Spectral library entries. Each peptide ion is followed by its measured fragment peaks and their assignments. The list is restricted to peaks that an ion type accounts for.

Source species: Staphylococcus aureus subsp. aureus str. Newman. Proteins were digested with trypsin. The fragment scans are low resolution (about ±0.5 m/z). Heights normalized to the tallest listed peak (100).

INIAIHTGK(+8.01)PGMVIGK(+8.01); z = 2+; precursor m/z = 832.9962
412.26		19 b4
525.42		12 b5
570.98		8 y11²⁺
634.50		9 a6
663.00		34 y13²⁺
670.96		14 b13²⁺
709.46		74 y7
710.52		16 y7 M+1
719.62		23 y14²⁺
763.48		30 b7
820.42		11 b8
823.80		71 precursor-H2O²⁺
845.60		8 y8
902.60		48 y9
956.65		39 b9
1003.64		49 y10
1004.69		17 y10 M+1
1122.67		24 y11-H2O
1140.71		100 y11
1141.74		16 y11 M+1
1253.81		23 y12
1324.86		7 y13
1340.86		20 b13
Reliability: 99%